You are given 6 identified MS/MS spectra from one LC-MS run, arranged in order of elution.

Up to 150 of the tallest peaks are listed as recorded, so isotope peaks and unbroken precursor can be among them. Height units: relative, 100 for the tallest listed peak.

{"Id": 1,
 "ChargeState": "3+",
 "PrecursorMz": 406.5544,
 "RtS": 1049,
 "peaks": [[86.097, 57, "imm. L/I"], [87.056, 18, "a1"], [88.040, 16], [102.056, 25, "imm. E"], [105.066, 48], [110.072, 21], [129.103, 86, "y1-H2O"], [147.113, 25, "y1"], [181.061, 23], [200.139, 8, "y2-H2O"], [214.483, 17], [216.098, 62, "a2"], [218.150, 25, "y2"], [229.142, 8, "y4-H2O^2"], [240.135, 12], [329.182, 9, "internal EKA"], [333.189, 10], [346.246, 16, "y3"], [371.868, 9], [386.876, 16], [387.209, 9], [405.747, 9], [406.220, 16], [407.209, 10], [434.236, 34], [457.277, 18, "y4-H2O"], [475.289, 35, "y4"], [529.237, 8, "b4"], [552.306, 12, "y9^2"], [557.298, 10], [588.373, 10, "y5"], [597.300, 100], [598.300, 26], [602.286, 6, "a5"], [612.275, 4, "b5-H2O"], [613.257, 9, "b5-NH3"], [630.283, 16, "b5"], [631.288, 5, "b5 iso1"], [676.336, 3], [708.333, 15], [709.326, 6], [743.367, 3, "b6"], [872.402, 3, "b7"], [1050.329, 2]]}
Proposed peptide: NERETLEKAK
Chance of being right: 0.99

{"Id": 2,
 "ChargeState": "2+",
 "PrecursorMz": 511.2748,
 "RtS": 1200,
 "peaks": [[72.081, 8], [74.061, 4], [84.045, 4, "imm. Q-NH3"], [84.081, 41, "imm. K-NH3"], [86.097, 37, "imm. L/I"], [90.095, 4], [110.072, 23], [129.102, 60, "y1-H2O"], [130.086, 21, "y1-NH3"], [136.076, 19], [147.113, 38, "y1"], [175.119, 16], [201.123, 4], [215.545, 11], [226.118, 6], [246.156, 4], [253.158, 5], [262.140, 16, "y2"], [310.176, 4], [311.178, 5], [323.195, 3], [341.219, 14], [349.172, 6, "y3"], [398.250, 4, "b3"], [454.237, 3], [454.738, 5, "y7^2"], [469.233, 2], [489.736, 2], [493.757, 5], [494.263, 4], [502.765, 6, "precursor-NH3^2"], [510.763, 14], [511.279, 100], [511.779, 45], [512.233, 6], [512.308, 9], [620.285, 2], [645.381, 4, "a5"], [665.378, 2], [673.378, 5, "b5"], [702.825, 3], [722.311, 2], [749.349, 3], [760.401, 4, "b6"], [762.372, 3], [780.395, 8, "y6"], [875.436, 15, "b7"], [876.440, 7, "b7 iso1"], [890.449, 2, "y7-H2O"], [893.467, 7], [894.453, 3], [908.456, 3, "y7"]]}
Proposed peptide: LQRQFSDK
Chance of being right: 0.99

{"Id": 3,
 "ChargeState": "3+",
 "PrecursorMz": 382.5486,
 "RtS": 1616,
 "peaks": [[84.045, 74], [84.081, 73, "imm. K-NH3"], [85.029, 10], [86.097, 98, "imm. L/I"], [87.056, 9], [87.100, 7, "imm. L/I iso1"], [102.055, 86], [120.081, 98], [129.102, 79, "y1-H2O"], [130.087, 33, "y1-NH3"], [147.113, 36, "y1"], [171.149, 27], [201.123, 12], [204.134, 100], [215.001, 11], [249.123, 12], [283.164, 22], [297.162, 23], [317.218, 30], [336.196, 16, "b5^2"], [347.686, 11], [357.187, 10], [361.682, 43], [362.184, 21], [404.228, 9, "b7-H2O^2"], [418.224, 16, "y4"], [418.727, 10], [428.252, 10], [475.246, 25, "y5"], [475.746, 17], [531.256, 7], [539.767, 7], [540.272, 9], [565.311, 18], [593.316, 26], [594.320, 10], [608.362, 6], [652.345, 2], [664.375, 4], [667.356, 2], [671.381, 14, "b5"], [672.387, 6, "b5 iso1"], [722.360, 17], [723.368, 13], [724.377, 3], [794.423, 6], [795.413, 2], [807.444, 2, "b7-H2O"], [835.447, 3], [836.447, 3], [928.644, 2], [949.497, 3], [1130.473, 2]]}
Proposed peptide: KWIKDGPSSK
Chance of being right: 0.90

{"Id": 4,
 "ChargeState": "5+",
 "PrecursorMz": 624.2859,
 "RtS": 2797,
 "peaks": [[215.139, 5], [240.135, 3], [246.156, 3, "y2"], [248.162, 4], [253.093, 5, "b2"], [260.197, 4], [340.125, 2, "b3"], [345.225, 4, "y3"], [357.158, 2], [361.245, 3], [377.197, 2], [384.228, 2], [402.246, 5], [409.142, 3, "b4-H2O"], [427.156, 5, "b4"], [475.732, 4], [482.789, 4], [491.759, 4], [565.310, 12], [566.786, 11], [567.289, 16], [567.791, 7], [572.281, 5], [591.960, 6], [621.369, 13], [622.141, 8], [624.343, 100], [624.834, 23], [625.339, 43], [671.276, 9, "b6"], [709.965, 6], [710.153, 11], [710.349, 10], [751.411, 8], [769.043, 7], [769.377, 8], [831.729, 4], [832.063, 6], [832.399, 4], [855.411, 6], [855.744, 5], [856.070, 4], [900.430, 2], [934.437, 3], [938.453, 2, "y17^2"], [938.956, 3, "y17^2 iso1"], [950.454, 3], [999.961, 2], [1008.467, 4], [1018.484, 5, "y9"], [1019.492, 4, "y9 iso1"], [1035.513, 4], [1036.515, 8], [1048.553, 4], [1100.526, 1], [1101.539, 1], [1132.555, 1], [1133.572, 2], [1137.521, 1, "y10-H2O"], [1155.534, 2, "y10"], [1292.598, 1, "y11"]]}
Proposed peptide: DHSSPFYSPSHNGLLADHHESLDNDVAR
Chance of being right: 0.90

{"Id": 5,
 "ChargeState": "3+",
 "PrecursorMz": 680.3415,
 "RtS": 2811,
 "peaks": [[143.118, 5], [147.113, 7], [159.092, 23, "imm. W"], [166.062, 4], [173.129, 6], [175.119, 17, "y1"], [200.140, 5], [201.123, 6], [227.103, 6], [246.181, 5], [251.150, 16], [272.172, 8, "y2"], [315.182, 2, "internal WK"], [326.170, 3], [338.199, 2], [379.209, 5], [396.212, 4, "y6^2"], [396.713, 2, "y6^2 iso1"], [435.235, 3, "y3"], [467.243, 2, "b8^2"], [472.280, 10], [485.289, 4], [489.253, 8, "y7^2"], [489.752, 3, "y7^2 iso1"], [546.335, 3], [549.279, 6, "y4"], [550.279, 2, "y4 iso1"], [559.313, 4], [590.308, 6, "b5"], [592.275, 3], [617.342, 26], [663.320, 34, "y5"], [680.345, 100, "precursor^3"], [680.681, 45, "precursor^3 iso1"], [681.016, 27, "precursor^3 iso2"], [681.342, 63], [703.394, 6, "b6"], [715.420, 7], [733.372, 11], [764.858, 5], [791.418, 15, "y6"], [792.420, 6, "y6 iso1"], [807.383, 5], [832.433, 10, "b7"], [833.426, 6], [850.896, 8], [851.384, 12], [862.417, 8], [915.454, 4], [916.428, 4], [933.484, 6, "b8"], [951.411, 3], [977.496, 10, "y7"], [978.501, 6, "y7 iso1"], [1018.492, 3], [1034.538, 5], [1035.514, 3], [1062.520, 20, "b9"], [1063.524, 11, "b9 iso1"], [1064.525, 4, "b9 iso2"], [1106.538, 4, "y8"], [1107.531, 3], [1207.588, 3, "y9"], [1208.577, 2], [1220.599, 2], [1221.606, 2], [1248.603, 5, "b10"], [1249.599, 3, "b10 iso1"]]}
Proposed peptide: ATRFNLETEWKNNYPR
Chance of being right: 0.99

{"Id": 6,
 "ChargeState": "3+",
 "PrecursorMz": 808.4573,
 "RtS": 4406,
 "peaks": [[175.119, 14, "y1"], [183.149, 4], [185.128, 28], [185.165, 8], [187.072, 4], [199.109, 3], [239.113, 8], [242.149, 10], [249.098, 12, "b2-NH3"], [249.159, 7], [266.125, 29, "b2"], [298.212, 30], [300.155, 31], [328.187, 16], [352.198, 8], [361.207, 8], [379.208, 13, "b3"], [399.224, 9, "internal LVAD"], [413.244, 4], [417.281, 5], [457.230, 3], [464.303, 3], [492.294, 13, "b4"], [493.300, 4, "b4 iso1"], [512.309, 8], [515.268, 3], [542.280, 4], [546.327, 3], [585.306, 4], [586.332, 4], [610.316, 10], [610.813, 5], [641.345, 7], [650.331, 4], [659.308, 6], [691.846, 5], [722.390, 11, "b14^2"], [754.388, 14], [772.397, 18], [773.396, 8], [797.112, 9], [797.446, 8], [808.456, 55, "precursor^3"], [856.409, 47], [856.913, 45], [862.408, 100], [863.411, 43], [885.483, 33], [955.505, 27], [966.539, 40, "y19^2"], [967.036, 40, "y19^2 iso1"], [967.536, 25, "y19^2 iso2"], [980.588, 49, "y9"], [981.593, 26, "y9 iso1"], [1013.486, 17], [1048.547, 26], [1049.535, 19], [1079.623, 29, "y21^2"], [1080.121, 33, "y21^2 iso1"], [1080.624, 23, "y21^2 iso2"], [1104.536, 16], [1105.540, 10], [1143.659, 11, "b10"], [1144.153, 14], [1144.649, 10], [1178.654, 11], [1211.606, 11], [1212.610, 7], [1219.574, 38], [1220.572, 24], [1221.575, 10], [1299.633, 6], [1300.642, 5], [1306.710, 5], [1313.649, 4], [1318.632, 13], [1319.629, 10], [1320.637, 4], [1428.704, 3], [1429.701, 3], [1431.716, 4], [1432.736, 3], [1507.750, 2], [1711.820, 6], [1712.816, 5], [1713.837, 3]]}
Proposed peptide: HQLLPLVADRAGGDPGPLQLLSR
Chance of being right: 0.90
Likely interfering peptide: AILVDLEPGTMDSVR (2+), giving b2 at 185.128, b3 at 298.212, b5 at 512.309, y8 at 862.408, y10 at 1104.536, y12 at 1318.632, y13 at 1431.716

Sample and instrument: Sample source (organism): Mus musculus. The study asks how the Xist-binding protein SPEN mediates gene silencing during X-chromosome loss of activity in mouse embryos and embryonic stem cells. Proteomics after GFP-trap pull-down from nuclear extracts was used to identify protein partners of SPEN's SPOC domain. Digestion enzyme: trypsin. Fragmentation was carried out by HCD, with Q Exactive HF-X as the instrument.